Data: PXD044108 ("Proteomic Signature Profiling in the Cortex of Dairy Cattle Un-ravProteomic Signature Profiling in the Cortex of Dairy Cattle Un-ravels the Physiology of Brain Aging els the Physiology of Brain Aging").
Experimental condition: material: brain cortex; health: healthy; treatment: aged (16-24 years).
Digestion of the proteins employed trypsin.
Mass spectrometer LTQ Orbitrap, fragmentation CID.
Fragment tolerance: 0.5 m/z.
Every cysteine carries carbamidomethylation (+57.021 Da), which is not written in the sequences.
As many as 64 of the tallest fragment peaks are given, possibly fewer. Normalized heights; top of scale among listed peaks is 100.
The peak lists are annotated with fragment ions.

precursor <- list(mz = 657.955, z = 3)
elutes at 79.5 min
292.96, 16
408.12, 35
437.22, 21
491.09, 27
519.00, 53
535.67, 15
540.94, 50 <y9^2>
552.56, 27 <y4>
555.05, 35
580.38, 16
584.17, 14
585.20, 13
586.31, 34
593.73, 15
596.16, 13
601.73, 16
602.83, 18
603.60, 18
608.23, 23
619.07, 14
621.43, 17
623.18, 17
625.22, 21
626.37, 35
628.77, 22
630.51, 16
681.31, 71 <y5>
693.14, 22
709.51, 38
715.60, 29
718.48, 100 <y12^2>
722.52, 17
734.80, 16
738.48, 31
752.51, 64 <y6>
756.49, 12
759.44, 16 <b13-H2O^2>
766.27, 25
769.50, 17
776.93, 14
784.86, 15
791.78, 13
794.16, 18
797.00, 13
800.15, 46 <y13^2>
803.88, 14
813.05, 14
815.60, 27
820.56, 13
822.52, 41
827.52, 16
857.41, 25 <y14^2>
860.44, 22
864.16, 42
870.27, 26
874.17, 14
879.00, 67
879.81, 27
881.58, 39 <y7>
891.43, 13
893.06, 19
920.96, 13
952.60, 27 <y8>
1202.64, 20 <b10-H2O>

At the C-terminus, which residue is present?
R = arginine.

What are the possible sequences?
- EEDYEPEKAEAEDYVR (prob. 99%)

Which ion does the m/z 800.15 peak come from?
Ion: y13^2. m/z: 800.15. Corresponds to the last 13 residues (YEPEKAEAEDYVR), charge 2+.

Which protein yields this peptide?
Microtubule associated protein 1B (MAP1B, A0A3Q1MTY6), residues 1028 to 1043.

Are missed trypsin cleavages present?
The chain stayed uncut after K8, which makes 1.